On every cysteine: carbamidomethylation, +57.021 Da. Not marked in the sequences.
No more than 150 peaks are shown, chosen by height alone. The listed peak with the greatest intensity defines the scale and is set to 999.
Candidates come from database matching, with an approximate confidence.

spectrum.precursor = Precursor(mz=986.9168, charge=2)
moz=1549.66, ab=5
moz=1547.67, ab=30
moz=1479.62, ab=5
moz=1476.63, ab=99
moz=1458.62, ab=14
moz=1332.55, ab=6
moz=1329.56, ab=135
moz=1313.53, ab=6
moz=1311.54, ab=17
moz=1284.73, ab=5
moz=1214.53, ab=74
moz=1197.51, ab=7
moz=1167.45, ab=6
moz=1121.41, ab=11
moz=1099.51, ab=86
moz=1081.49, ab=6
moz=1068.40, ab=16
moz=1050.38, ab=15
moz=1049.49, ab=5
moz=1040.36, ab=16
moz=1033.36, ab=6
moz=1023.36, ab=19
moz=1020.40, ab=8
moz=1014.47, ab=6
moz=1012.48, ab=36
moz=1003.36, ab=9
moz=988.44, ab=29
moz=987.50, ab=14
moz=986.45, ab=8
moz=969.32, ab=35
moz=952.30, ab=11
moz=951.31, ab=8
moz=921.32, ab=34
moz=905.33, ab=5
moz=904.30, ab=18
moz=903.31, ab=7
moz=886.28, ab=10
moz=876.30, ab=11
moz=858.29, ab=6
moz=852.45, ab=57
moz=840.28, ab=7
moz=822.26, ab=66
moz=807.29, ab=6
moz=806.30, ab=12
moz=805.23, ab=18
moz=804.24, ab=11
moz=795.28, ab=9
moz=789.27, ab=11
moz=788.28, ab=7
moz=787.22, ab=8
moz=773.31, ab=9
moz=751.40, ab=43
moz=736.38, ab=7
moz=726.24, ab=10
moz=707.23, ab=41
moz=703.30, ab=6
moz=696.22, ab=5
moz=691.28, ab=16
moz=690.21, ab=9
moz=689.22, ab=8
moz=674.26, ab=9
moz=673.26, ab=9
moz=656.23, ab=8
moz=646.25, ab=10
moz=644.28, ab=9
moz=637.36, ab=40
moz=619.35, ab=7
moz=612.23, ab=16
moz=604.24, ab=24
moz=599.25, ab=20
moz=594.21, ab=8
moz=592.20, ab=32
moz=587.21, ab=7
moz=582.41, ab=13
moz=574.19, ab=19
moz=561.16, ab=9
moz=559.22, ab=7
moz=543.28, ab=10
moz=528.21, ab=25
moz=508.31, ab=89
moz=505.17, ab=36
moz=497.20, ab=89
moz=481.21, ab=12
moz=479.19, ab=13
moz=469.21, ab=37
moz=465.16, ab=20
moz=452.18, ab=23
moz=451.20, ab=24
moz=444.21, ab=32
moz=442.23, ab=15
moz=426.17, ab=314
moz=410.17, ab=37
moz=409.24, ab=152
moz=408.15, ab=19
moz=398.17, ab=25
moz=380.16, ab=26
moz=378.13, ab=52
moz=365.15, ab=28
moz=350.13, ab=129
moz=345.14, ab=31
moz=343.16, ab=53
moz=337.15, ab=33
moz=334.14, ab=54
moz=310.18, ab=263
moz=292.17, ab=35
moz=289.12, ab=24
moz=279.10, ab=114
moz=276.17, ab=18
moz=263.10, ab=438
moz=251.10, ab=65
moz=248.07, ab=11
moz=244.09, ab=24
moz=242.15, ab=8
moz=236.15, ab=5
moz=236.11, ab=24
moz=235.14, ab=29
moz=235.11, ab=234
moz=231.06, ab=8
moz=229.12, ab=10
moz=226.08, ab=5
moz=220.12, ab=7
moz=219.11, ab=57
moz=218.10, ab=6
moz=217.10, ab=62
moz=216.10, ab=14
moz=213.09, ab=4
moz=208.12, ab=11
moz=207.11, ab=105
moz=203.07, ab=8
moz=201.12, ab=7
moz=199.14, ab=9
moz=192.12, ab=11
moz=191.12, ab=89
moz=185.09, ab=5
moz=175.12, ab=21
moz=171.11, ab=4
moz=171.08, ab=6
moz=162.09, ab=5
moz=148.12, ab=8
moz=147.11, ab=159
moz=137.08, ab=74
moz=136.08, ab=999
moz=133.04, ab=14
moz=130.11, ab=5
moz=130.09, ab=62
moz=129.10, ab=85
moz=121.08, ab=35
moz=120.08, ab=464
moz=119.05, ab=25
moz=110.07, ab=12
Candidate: FDYAFDDSCTNEVVYK, very strong
Mods: only the fixed ones; Elemental formula: C88H121N19O31S; Monoisotopic mass: 1971.8197 Da; Intensity explained: 79%; Bonds covered: 14 of 15; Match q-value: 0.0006; Stretches of unproven order: F1-D2
Matched peaks: Y immonium = 136.08 | F immonium = 120.08 | b2 = 263.10 | b3 = 426.17 | y2 = 310.18 | a2 = 235.11 | y1 = 147.11 | y3 = 409.24 | y11 = 1329.56 | int. DYA = 350.13 | int. DY = 279.10 | y12 = 1476.63 | b4 = 497.20 | int. AF-CO = 191.12 | y4 = 508.31 | y9 = 1099.51 | y1-H2O = 129.10 | Y immonium isotope = 137.08 | y10 = 1214.53 | int. DY-CO = 251.10 | y1-NH3 = 130.09 | y7 = 852.45 | int. AF = 219.11 | int. AFD = 334.14 | int. NEV = 343.16 | int. FDD = 378.13 | y6 = 751.40 | y5 = 637.36 | a4 = 469.21 | y8 = 1012.48 | int. CTNE = 505.17 | F immonium isotope = 121.08 | y2-H2O = 292.17 | int. TNEV = 444.21 | int. TNE = 345.14 | y13 = 1547.67 | a3 = 398.17 | a2 isotope = 236.11 | int. NE = 244.09 | int. FDDS = 465.16 | y10-NH3++ = 599.25 | b3-H2O = 408.15 | y11-H2O = 1311.54 | int. NEVV = 442.23 | int. TN = 216.10 | C(cam) immonium = 133.04 | y12-H2O = 1458.62 | b4-H2O = 479.19 | int. SC = 248.07 | int. AF-CO isotope = 192.12 | int. EV = 229.12 | int. VV = 199.14 | int. DD = 231.06 | int. DS = 203.07 | y1 isotope = 148.12 | y5-H2O = 619.35 | y10-NH3 = 1197.51 | int. EV-CO = 201.12 | int. AF isotope = 220.12 | int. NE-H2O = 226.08 | y1-H2O isotope = 130.11

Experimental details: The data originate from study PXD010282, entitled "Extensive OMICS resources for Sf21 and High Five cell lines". Organisms in this study: Spodoptera frugiperda and Trichoplusia ni. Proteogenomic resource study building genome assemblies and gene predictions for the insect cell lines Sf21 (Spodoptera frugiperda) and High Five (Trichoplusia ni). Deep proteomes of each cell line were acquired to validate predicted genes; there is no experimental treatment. Conditions of this sample: strain: Sf21; material: cells; extract: tryptic peptides, high pH reversed-phase prefractionated; method: MaxQuant Andromeda peak list, HCD FTMS. The digestion used trypsin. Note that fragments of known charge are reported as if singly charged.